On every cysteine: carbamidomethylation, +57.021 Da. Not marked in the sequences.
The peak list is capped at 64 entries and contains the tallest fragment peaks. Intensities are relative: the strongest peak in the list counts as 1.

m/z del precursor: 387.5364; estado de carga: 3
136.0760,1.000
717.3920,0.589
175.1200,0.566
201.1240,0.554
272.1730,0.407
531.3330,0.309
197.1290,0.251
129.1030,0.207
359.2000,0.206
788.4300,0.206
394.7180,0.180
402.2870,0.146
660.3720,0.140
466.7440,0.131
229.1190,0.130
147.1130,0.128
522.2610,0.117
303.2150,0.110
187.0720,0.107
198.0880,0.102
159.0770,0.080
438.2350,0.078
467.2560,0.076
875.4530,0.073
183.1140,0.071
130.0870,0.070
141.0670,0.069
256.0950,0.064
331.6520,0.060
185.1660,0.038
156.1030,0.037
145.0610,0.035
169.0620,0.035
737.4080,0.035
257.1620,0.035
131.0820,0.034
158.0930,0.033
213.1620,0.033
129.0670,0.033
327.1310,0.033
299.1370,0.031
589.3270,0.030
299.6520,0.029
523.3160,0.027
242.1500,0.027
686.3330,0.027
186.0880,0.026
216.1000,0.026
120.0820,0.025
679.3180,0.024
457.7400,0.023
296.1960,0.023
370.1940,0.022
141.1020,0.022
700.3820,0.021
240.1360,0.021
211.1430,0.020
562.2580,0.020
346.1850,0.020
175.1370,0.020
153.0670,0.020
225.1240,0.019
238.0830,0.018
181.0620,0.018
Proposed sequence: VEGSAGEEVKR
How sure: firm
Modified residues: none; Chemical formula: C47H81N15O19; Monoisotopic mass: 1159.5833 Da; Precursor neutral mass: 1159.587 Da
Explained peaks: 129.0670 (int(AG)) | 131.0820 (int(SA-CO)) | 141.0670 (int(SA-H2O)) | 145.0610 (int(GS)) | 158.0930 (y1-NH3) | 159.0770 (int(SA)) | 169.0620 (int(EG-H2O)) | 175.1200 (y1) | 187.0720 (int(EG)) | 198.0880 (int(GSA-H2O)) | 201.1240 (a2) | 216.1000 (int(GSA)) | 229.1190 (b2) | 257.1620 (y4-H2O 2+) | 303.2150 (y2) | 359.2000 (y6 2+) | 394.7180 (y7 2+) | 402.2870 (y3) | 438.2350 (y8 2+) | 457.7400 (y9-H2O 2+) | 466.7440 (y9 2+) | 522.2610 (y10-H2O 2+) | 531.3330 (y4) | 660.3720 (y5) | 717.3920 (y6) | 788.4300 (y7) | 875.4530 (y8)

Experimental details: Taxon: Arabidopsis thaliana. Proteolysis was carried out with trypsin. Data acquired on Q Exactive.